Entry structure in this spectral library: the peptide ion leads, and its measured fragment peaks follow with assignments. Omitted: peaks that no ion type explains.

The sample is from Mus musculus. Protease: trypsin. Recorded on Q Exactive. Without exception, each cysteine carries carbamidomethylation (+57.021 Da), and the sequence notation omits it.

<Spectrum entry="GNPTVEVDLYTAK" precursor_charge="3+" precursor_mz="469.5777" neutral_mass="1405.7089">
<mz>102.055 129.102 130.086 136.076 144.077 147.113 155.045 172.072 200.140 201.124 218.150 252.097 298.175 301.187 319.198 328.187 344.145 347.172 352.161 353.142 370.173 392.183 427.218 451.230 452.216 464.250 482.261 526.287 580.267 581.256 595.345 598.283 618.329 641.313 692.361 710.371 809.438 938.489 1037.542 1138.597</mz>
<intensity>457 531 272 561 100 674 538 617 46 458 495 44 109 39 715 42 51 149 247 145 86 49 421 240 159 137 1000 96 51 205 502 246 99 210 49 847 234 153 174 123</intensity>
<label>"Imm-E" "y1-H2O+" "y1-NH3+" "Imm-Y" "a2+" "y1+" "b2-NH3+" "b2+" "y2-H2O+" "y2-NH3+" "y2+" "b3-NH3+" "y5++" "y3-H2O+" "y3+" "internal VEV" "internal EVD" "y6-NH3++" "b4-H2O+" "b4-NH3+" "b4+" "internal DLY" "internal PTVE" "b5-H2O+" "b5-NH3+" "y4-H2O+" "y4+" "internal PTVEV" "b6-H2O+" "b6-NH3+" "y5+" "b6+" "y11++" "internal PTVEVD" "y6-H2O+" "y6+" "y7+" "y8+" "y9+" "y10+"</label>
</Spectrum>
Assignment confidence: confident, 99%

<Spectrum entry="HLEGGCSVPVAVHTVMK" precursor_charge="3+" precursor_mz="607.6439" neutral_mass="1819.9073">
<mz>110.072 129.102 130.086 133.043 147.113 169.133 197.128 201.123 223.155 239.113 247.621 251.150 268.165 278.153 308.170 320.171 327.636 338.182 362.183 367.233 371.153 377.222 380.192 393.221 409.220 411.682 437.211 442.755 469.219 478.270 482.276 491.281 494.236 504.293 597.319 605.342 615.328 626.269 654.266 713.303 714.401 723.287 741.297 767.424 785.433 812.370 822.357 840.366 884.501 963.544 981.554 1036.490</mz>
<intensity>195 126 60 47 117 344 263 45 108 35 43 217 126 74 37 28 35 45 75 51 34 31 53 33 40 49 62 39 39 75 34 581 153 88 39 57 200 25 210 64 123 477 605 25 428 121 259 291 153 72 1000 46</intensity>
<label>"Imm-H" "y1-H2O+" "y1-NH3+" "Imm-C(cam)" "y1+" "internal VP-CO" "internal VP" "internal TV" "a2+" "internal HT" "b5++" "b2+" "internal PVA" "y2+" "y5++" "internal VHT-H2O" "b6++" "internal VHT" "b3-H2O+" "internal VPVA" "b7++" "y3+" "b3+" "y7++" "a4+" "b8-H2O++" "b4+" "y8++" "internal HTVM" "y4+" "y9-H2O++" "y9++" "b5+" "internal PVAVH" "y5-H2O+" "internal PVAVHT" "y5+" "a6+" "b6+" "a7+" "y6+" "b7-H2O+" "b7+" "y7-H2O+" "y7+" "a8+" "b8-H2O+" "b8+" "y8+" "y9-H2O+" "y9+" "b10+"</label>
</Spectrum>
Assignment confidence: confident, 99%